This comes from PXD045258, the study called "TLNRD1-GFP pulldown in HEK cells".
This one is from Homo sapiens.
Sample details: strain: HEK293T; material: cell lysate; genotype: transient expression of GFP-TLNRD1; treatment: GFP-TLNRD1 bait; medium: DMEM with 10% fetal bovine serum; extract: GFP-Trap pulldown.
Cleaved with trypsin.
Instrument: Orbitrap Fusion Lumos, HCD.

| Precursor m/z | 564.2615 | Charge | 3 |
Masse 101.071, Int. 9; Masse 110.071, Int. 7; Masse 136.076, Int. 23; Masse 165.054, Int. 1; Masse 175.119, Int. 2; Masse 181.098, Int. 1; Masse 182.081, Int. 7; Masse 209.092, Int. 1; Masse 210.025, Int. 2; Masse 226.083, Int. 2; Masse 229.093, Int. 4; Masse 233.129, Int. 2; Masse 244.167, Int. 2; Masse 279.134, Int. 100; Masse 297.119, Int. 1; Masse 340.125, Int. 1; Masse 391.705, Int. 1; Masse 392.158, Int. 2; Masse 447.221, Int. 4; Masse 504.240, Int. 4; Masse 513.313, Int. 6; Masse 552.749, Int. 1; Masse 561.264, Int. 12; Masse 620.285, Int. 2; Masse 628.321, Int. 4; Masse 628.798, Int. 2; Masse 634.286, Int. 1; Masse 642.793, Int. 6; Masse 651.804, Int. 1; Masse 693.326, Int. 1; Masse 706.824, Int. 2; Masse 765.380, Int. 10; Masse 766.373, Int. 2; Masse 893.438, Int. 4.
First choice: ASR(me2)GGGNHQNNYQPY
Confidence in the match: more likely than not
Measured neutral mass: 1689.763 Da
Ions assigned: 101.071 is Imm-Q | 110.071 is Imm-H | 136.076 is Imm-Y | 182.081 is y1+ | 229.093 is internal NN | 279.134 is y2+ | 392.158 is internal NNY | 447.221 is b9++ | 504.240 is b10++ | 552.749 is b11-NH3++ | 561.264 is b11++ | 628.321 is b7+ | 634.286 is b12-NH3++ | 642.793 is b12++ | 706.824 is b13++ | 765.380 is b8+ | 893.438 is b9+